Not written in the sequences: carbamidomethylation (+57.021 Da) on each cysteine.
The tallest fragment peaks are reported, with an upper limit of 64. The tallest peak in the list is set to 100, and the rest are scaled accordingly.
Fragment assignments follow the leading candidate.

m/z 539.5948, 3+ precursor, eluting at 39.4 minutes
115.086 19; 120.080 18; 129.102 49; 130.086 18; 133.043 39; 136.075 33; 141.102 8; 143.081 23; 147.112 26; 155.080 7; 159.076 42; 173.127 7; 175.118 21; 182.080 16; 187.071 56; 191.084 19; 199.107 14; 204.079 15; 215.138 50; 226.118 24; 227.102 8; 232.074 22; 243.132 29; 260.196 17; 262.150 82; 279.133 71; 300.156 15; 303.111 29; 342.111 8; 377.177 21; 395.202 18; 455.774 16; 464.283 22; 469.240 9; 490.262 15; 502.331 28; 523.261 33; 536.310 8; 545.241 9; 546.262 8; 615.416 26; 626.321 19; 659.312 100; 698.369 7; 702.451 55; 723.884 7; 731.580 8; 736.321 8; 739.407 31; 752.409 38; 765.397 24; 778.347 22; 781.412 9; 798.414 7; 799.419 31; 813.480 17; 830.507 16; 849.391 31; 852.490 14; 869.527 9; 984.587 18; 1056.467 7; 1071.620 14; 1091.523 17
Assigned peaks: 175.118: y1 +R | 262.150: y2 +S | 377.177: y3 +D | 490.262: y4 +L | 778.347: y6 +CQ | 849.391: y7 +A | 1091.523: y8 +K(+114.04) | 546.262: y8++ | 659.312: y10++ +PE | 187.071: b2 +DA | 300.156: b3 +L | 159.076: a2 | 469.240: internal-PEK(+114.04) | 133.043: immonium C(cam)
Putative peptide: DALPEK(+114.04)ACQLDSR (0.99)
Calculated mass: 1615.7624 Da
Error: +0.1 ppm
Intensity explained: 32%
Bond coverage: 9 of 12
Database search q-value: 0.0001
Taxon: Mus musculus
Observed mass: 1615.763 Da
Order not fixed by the main ion series: D1-A2, P4-E5, C8-Q9

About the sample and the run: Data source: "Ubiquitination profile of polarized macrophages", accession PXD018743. The sample originates from Mus musculus. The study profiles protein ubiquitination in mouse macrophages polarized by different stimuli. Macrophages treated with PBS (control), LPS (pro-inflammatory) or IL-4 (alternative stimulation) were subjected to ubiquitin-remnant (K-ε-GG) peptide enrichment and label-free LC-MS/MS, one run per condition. Proteolysis: trypsin. Mass spectrometer: Q Exactive. Fragmentation method: HCD.